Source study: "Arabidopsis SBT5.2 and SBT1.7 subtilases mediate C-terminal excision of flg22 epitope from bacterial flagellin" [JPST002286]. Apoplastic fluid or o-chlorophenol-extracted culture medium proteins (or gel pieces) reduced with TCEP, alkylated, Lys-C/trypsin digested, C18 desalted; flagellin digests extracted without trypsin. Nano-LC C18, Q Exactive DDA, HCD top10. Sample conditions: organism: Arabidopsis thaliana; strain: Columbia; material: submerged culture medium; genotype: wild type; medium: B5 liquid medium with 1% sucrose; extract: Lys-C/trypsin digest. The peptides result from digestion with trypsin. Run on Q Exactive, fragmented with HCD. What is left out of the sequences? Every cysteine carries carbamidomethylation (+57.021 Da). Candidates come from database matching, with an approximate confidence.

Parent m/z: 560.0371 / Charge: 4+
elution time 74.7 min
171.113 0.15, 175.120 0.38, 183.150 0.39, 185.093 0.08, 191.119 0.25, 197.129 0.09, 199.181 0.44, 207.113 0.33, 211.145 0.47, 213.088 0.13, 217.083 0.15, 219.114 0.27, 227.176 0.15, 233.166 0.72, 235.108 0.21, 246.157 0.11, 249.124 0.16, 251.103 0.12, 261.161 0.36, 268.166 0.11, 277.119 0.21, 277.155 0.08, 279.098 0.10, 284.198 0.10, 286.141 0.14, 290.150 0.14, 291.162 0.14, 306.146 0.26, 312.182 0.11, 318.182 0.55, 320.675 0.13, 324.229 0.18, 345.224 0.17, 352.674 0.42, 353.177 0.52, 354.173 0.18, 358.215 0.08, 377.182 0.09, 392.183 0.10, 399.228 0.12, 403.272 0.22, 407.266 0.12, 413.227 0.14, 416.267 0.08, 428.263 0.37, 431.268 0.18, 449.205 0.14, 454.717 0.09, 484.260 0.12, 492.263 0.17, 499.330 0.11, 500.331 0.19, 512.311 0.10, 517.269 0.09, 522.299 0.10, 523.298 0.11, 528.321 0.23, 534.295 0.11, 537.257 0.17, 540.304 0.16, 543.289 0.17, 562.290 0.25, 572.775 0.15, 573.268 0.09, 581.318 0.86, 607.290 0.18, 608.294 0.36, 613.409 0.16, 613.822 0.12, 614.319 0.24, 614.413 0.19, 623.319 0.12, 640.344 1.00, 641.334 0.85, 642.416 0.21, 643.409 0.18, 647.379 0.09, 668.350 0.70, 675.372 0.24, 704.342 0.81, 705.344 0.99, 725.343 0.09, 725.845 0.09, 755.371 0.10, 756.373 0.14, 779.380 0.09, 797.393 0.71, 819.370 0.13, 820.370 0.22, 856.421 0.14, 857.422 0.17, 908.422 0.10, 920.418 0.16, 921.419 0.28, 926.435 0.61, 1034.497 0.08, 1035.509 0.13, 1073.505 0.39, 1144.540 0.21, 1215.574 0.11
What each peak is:
| m/z | ion |
|---|---|
| 175.120 | y1 +R |
| 312.182 | y2 +H |
| 413.227 | y3 +T |
| 484.260 | y4 +A |
| 581.318 | y5 +P |
| 291.162 | y5^2 |
| 668.350 | y6 +S |
| 797.393 | y7 +E |
| 926.435 | y8 +E |
| 1073.505 | y9 +F |
| 537.257 | y9^2 |
| 1144.540 | y10 +A |
| 572.775 | y10^2 |
| 1215.574 | y11 +A |
| 608.294 | y11^2 |
| 725.343 | y13^2 +SF |
| 227.176 | b2 +LI |
| 284.198 | b3 +G |
| 512.311 | b5 +LD |
| 675.372 | b6 +Y |
| 779.380 | y7-H2O |
| 908.422 | y8-H2O |
| 454.717 | y8-H2O^2 |
| 199.181 | a2 |
| 647.379 | a6 |
| 286.141 | GLD internal |
| 290.150 | FAA internal |
| 306.146 | SFA internal |
| 377.182 | SFAA internal |
| 392.183 | LDY internal |
| 399.228 | IGLD internal |
| 449.205 | GLDY internal |
| 725.845 | y13^2 isotope |
ID: LIGLDYLSFAAFEESPATHR, 99%
Chemical formula: C103H153N25O31
Theoretical neutral mass: 2236.1164 Da
Precursor mass error: +1.3 ppm
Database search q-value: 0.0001
Observed mass: 2236.119 Da
Likely co-fragmented peptide: FLGLPLLTDPDM(ox)VAR, charge 3, m/z 558.64; its peaks: y2 246.157, b2 261.161, b3 318.182, y3 345.224, b4 431.268, y4 492.263, b5 528.321, y5 607.290, y6 704.342, y7 819.370, y8 920.418